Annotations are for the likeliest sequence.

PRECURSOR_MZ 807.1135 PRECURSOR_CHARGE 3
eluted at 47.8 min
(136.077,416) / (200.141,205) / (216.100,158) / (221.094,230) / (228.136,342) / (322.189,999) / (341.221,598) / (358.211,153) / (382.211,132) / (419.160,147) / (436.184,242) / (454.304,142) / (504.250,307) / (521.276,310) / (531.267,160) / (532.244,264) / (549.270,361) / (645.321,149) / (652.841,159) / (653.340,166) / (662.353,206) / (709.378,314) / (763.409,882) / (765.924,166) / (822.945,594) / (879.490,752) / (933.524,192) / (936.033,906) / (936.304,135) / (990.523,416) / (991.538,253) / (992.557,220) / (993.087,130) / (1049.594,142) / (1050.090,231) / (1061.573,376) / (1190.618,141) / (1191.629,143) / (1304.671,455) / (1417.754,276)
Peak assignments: 136.077 imm(Y) | 200.141 NI-CO internal | 216.100 TN internal | 221.094 b2 | 228.136 NI internal | 322.189 y2 | 341.221 NIL internal | 382.211 y6 2+ | 419.160 b4-NH3 | 436.184 b4 | 454.304 NILI internal | 521.276 a5 | 531.267 b5-H2O | 532.244 b5-NH3 | 549.270 b5 | 645.321 b6-NH3 | 652.841 y12 2+ | 653.340 y12 2+ M+1 | 662.353 b6 | 709.378 y13 2+ | 763.409 y6 | 765.924 y14 2+ | 822.945 y15 2+ | 879.490 y16 2+ | 933.524 y8 | 936.033 y17 2+ | 990.523 y9 | 992.557 y18 2+ | 1049.594 y19 2+ | 1050.090 y19 2+ M+1 | 1061.573 y10 | 1190.618 y11 | 1191.629 y11 M+1 | 1304.671 y12 | 1417.754 y13
Shortlist:
#1 YGTNILINILNEAGGLPTKN(deam)FR	98%
Modified residues: deamidation on N20 | Precursor error: +11.5 ppm | Share of listed intensity explained: 92% | Bonds covered: 15 of 21 | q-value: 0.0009 | Protein: Aldehyde ferredoxin oxidoreductase (C3Y92_00790, A0A4V0YQC8) | Position in protein: 243-264 | Residues whose order the peaks leave open: Y1-G2, G15-L16, P17-N20, F21-R22

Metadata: The sample: material: cells; genotype: wild type; treatment: electron donor: ethanol; dose: 20 mM; medium: sulfate basal medium with cobalt and vitamin B12; time: mid-exponential phase. Digestion of the proteins employed trypsin. Mass spectrometer Orbitrap Exploris 480, fragmentation HCD.